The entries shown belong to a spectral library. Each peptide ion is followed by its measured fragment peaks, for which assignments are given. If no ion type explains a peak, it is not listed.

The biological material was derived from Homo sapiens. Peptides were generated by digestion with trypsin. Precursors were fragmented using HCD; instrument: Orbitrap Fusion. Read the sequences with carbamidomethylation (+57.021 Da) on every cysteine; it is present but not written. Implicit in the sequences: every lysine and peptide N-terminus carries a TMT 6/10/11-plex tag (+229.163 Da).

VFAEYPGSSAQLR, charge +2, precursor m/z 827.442
- 230.169 → 100 (intact tag)
- 301.243 → 59 (a1)
- 329.237 → 57 (b1)
- 1325.643 → 53 (y12)
- 676.384 → 52 (b4)
- 815.434 → 46 (y8)
- 839.448 → 44 (b5)
- 175.118 → 40 (y1)
- 978.497 → 34 (y9)
- 476.306 → 29 (b2)
- 1178.571 → 26 (y11)
- 547.342 → 25 (b3)
- 798.405 → 18 (y8-NH3)
- 1107.531 → 15 (y10)
- 648.391 → 10 (a4)
- 811.454 → 9 (a5)
- 158.092 → 9 (y1-NH3)
- 1479.755 → 9 (b12)
- 528.238 → 8 (internal PGSSAQ)
- 448.311 → 7 (a2)
- 136.075 → 6 (imm Y)
- 271.176 → 6 (y2-NH3)
- 242.113 → 5 (internal PGS)
- 818.438 → 5 (parent-H2O²⁺)
- 224.101 → 5 (internal PGS-H2O)
Probability: 99%

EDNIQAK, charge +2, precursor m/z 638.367
- 230.169 → 100 (intact tag)
- 376.275 → 68 (y1)
- 474.240 → 27 (b2)
- 588.279 → 24 (b3)
- 447.313 → 22 (y2)
- 829.423 → 19 (b5)
- 575.372 → 15 (y3)
- 802.502 → 14 (y5)
- 359.211 → 12 (b1)
- 673.371 → 12 (a4)
- 701.360 → 12 (b4)
- 629.852 → 12 (parent-NH3²⁺)
- 900.461 → 11 (b6)
- 917.517 → 9 (y6)
- 331.216 → 7 (a1)
- 558.347 → 6 (y3-NH3)
- 688.461 → 5 (y4)
- 801.425 → 4 (a5)
Probability: 99%

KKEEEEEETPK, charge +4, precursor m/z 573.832
- 473.327 → 100 (y2)
- 230.170 → 93 (intact tag)
- 376.275 → 44 (y1)
- 237.167 → 37 (y2²⁺)
- 530.636 → 35 (b7³⁺)
- 795.452 → 21 (b7²⁺)
- 487.623 → 20 (b6³⁺)
- 859.976 → 17 (b8²⁺)
- 730.932 → 17 (b6²⁺)
- 444.610 → 11 (b5³⁺)
- 569.583 → 9 (parent-H2O⁴⁺ M+1)
- 607.333 → 8 (b9³⁺)
- 569.329 → 7 (parent-H2O⁴⁺)
- 703.412 → 7 (y4)
- 666.411 → 6 (b5²⁺)
- 401.595 → 6 (b4³⁺)
Probability: 99%